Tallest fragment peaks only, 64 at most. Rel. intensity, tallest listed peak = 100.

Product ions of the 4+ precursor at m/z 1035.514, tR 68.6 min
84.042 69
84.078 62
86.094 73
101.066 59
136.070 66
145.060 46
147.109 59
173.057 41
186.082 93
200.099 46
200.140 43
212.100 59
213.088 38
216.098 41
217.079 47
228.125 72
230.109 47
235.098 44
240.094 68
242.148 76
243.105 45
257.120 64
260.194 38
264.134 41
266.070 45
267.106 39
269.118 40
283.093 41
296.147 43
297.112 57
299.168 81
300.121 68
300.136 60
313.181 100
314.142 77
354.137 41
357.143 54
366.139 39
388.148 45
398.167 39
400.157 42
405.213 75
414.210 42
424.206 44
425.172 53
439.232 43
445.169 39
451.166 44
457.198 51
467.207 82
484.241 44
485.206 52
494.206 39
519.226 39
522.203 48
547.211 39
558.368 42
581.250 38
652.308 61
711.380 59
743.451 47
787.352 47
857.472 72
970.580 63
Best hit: NGASGTSDATGQNGQTYSQSAIQYLQGQQNILNNAANLLK
Reliability: 0.60
Observed mass: 4138.027 Da
Explained peaks: imm(Q-NH3) (84.042), imm(K-NH3) (84.078), imm(L/I) (86.094), y(1) (147.109), b(3) (243.105), y(2) (260.194), y(5) (558.368), y(7) (743.451), y(8) (857.472), y(9) (970.580)

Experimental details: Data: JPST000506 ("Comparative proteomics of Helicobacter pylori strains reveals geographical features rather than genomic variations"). Sample details: organism: Helicobacter pylori. Peptides were generated by digestion with trypsin.